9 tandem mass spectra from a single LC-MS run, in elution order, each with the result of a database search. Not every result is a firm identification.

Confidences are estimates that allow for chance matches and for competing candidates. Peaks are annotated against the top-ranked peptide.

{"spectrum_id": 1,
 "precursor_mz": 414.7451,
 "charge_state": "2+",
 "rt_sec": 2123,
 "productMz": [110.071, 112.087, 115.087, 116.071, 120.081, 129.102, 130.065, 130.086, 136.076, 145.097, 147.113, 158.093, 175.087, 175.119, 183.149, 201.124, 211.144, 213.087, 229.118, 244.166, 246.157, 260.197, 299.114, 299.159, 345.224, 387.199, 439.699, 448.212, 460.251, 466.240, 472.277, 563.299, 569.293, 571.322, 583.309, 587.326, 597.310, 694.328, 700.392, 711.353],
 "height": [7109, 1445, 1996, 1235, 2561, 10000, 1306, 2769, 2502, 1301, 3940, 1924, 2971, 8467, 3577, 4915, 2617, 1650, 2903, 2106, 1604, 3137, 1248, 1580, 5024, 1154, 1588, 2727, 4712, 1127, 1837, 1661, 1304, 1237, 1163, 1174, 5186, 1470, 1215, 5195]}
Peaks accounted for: {"y1-18": 129.10, "y1-17": 130.09, "y1": 147.11, "b2-17": 211.14, "y2": 260.20, "y4": 472.28, "b5": 569.29, "y5-18": 583.31, "y6": 700.39}
Call: KVEPDLK (95%)
PTMs: none
Mass error: +0.5 ppm

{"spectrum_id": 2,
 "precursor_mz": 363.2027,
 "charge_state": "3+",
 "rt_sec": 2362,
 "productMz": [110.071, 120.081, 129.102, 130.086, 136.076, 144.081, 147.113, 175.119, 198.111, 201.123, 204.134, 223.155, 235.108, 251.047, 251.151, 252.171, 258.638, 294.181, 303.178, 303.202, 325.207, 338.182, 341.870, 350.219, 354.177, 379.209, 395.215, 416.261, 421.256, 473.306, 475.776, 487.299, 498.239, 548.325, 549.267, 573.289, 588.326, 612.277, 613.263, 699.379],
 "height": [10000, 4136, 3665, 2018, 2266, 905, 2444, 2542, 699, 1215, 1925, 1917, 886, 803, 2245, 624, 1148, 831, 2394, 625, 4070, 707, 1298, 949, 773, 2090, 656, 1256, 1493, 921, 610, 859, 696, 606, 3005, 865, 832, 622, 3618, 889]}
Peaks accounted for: -
Call: no peptide assigned

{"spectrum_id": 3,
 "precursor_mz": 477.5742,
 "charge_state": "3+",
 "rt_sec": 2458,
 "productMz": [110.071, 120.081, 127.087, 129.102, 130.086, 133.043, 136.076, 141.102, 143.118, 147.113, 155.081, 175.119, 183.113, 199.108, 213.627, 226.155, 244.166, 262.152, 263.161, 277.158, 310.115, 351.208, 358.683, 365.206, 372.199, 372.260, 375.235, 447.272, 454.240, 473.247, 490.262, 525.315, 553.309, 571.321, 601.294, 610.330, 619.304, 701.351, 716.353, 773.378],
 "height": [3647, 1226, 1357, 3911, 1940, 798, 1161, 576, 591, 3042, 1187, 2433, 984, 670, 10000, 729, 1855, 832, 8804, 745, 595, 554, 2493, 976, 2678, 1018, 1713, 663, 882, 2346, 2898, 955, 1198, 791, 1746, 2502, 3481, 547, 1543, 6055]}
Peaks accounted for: -
Call: no reliable match

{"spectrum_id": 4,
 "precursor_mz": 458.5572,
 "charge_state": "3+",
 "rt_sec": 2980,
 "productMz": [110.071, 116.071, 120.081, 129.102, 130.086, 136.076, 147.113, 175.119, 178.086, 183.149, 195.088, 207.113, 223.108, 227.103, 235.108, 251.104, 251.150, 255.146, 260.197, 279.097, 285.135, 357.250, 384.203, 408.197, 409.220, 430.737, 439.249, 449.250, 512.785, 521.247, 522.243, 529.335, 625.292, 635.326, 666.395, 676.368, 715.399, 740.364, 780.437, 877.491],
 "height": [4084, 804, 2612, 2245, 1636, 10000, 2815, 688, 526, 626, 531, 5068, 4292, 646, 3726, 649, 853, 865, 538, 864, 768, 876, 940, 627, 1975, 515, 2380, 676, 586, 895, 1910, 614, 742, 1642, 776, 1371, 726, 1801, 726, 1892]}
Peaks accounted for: {"imm(H)": 110.07, "imm(F)": 120.08, "y1-18": 129.10, "y1-17": 130.09, "imm(Y)": 136.08, "y1": 147.11, "a2": 223.11, "b2": 251.10, "FH internal": 285.14, "VFH internal": 384.20, "y5-18": 625.29, "y6-64": 676.37, "y6": 740.36}
Call: SYVFHPYSM(ox)VK (90%)
PTMs: oxidation on M9
Mass error: +0.9 ppm
Likely interfering peptide: AYDFPNHATPIK/3 at m/z 458.57, with b2 235.11, y2 260.20, y3 357.25, y5 529.34, y6 666.40, y7 780.44, y8 877.49

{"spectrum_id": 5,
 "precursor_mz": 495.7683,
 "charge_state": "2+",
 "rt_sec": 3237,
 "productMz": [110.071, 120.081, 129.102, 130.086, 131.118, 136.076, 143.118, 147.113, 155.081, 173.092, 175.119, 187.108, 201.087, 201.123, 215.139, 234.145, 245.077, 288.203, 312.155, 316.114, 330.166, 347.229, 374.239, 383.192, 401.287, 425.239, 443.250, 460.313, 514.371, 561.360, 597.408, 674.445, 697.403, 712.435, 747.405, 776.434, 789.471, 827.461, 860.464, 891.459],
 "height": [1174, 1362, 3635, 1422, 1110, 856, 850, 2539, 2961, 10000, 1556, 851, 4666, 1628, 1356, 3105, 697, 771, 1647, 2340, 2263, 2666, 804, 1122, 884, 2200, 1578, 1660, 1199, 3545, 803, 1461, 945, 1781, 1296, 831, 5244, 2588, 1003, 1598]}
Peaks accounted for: {"y1": 175.12, "a2": 187.11, "y2": 288.20, "y3": 401.29, "y4": 514.37, "y5-64": 597.41, "y6-64": 712.44, "y6": 776.43, "y7-64": 827.46, "y7": 891.46}
Call: VDDM(ox)LIIR (90%)
PTMs: oxidation on M4
Mass error: +0.5 ppm

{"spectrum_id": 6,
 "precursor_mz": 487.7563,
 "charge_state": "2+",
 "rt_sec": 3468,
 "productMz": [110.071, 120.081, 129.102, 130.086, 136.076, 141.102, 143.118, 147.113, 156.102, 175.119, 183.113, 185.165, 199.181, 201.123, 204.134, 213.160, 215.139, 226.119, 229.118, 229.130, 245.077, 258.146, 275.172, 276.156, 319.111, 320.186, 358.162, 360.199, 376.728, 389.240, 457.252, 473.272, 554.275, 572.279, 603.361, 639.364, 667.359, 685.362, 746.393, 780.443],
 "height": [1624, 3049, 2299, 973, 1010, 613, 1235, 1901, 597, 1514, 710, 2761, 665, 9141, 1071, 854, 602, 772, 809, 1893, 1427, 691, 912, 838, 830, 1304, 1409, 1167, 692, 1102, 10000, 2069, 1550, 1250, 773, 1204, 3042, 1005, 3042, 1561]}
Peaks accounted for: {"y1-18": 129.10, "y1-17": 130.09, "y1": 147.11, "a2": 201.12, "b2": 229.12, "y2-18": 258.15, "y2": 276.16, "IDE internal": 358.16, "y3": 389.24, "y6": 746.39}
Call: DIDEILEK (95%)
PTMs: none
Mass error: +1.3 ppm

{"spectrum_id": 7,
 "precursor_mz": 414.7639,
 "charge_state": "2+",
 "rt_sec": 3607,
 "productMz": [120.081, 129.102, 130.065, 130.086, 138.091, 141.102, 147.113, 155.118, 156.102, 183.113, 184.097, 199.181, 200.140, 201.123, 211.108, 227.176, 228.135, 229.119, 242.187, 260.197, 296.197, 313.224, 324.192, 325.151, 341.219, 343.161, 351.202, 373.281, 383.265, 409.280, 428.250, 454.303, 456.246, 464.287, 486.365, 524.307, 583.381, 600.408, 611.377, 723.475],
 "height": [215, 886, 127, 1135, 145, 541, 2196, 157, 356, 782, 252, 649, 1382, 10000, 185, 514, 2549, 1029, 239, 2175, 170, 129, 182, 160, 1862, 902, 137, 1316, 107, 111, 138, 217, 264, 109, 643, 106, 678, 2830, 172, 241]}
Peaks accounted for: {"y1-18": 129.10, "y1-17": 130.09, "y1": 147.11, "II-28 internal": 199.18, "LN-28 internal": 200.14, "a2": 201.12, "b2-18": 211.11, "II internal": 227.18, "LN internal": 228.14, "b2": 229.12, "y2-18": 242.19, "y2": 260.20, "b3-18": 325.15, "LNI internal": 341.22, "b3": 343.16, "y3": 373.28, "a4": 428.25, "LNII internal": 454.30, "b4": 456.25, "y4": 486.37, "y5-17": 583.38, "y5": 600.41}
Call: DLNIIIK (90%)
PTMs: none
Mass error: +1.9 ppm

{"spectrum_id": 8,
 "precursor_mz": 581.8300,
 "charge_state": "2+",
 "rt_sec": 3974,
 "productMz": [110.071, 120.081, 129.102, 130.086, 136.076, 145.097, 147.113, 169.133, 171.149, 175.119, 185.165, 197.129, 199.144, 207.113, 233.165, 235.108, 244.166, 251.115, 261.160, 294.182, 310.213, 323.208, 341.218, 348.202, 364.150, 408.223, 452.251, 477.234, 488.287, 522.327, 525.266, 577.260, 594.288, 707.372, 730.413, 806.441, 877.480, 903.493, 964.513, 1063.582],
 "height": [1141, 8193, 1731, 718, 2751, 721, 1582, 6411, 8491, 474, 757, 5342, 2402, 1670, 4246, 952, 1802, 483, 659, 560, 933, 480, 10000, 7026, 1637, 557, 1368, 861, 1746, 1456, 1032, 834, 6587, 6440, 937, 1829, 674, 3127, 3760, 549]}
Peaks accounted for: {"imm(F)": 120.08, "y1-18": 129.10, "y1-17": 130.09, "y1": 147.11, "a2": 171.15, "b2": 199.14, "y2": 244.17, "y3-18": 323.21, "y3": 341.22, "SFE internal": 364.15, "SFEI internal": 477.23, "y4": 488.29, "y6": 730.41, "y7": 877.48, "y8": 964.51, "y9": 1063.58}
Call: VVSFEIFPPK (99%)
PTMs: none
Mass error: +1.8 ppm

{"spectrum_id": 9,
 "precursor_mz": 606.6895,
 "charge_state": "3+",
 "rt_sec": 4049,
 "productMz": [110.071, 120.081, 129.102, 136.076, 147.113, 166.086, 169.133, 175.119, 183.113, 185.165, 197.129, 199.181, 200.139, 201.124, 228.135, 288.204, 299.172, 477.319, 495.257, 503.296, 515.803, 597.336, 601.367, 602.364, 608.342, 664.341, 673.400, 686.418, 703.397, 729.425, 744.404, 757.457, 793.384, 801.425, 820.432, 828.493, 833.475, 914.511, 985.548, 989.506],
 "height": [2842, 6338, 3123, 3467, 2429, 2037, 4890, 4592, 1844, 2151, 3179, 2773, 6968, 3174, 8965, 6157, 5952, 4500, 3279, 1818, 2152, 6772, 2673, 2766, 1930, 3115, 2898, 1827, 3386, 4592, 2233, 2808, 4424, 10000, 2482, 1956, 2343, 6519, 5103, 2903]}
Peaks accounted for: {"imm(H)": 110.07, "y1": 175.12, "y2": 288.20, "b4": 477.32, "y5": 601.37, "y6": 729.43, "y7": 828.49}
Call: HIIIPESLSVQELALR (80%)

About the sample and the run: organism=Dehalobacter restrictus. The digest was prepared with trypsin. The spectra come from Orbitrap Exploris 480, and fragmentation was by HCD.